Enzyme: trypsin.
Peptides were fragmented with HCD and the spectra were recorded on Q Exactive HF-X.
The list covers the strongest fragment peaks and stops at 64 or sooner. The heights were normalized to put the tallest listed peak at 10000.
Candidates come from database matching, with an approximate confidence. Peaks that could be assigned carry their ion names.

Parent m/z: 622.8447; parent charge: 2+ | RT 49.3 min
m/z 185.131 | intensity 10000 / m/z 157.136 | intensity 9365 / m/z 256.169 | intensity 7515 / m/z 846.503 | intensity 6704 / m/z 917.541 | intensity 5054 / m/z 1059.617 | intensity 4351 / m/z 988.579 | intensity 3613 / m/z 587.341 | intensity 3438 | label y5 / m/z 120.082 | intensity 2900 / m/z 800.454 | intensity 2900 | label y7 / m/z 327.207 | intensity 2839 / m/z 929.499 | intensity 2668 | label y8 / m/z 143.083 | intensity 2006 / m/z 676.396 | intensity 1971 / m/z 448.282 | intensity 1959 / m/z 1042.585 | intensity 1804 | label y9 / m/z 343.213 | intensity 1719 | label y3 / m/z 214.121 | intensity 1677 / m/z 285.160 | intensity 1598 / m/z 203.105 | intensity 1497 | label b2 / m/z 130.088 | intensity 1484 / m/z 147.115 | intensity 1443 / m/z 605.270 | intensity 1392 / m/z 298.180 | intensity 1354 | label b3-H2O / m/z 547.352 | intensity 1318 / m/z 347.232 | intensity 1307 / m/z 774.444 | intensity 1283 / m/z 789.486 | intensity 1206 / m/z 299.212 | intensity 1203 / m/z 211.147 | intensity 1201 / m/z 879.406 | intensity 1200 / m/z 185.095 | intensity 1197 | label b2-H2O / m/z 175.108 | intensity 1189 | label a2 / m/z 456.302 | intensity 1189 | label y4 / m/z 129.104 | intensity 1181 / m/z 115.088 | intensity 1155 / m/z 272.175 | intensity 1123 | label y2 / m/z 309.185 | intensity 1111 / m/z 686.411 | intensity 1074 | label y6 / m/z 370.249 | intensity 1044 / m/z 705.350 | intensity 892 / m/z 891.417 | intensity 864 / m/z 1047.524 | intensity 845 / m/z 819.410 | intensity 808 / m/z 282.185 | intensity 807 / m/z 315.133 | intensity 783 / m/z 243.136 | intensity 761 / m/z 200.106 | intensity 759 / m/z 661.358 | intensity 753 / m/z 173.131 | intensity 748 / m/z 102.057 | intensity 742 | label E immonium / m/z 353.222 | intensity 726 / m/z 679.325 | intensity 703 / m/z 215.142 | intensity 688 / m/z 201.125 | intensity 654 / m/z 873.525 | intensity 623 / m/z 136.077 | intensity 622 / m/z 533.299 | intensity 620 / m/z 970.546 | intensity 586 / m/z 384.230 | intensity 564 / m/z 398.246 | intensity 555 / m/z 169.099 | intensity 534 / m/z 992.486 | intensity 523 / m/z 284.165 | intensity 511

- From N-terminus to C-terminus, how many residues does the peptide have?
  Peptide length = 11 residues.

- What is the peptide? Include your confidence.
  TTLENVMLAPR
Posterior probability: 0.99
Probable co-eluting peptide: ALAAAGLEVTSIK/2 at m/z 622.37, with y1 147.115, b2 185.131, b3 256.169, b4 327.207, y3 347.232, b5 398.246, y4 448.282, y5 547.352, y6 676.396, y7 789.486, y8 846.503, y9 917.541, y10 988.579, y11 1059.617